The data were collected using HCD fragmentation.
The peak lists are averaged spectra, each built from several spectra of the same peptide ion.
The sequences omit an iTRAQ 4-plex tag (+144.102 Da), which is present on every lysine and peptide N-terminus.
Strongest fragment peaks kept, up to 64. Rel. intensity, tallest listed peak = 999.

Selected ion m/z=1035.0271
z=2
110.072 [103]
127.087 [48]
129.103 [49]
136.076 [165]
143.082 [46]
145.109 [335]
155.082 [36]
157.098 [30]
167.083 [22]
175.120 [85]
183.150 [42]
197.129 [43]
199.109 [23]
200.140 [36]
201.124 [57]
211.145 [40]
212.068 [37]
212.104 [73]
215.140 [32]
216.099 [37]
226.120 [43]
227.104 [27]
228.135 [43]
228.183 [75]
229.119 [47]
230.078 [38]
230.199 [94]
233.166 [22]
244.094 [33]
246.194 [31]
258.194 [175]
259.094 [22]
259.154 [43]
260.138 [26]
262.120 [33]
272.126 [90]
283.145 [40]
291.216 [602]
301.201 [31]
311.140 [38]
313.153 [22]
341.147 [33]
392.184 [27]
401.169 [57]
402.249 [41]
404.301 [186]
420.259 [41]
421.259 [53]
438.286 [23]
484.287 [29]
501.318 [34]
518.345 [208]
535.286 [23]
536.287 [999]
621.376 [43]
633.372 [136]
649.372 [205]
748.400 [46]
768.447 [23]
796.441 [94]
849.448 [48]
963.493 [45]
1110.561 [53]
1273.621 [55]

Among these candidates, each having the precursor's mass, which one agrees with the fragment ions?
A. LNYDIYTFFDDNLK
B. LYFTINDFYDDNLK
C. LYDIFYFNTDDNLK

C, i.e. LYDIFYFNTDDNLK.

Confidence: secure
Peak assignments: 136.076 [immonium Y], 145.109 [tag ion], 200.140 [NL-CO internal], 201.124 [DI-CO internal], 216.099 [NT internal], 228.135 [NL internal], 229.119 [DI internal], 230.078 [DN internal], 230.199 [a1], 258.194 [b1], 262.120 [FN internal], 283.145 [FY-CO internal], 291.216 [y1], 311.140 [FY internal], 392.184 [YDI internal], 404.301 [y2], 421.259 [b2], 501.318 [y3-NH3], 518.345 [y3], 536.287 [b3], 621.376 [a4], 633.372 [y4], 649.372 [b4], 748.400 [y5], 768.447 [a5], 796.441 [b5], 849.448 [y6], 963.493 [y7], 1110.561 [y8], 1273.621 [y9]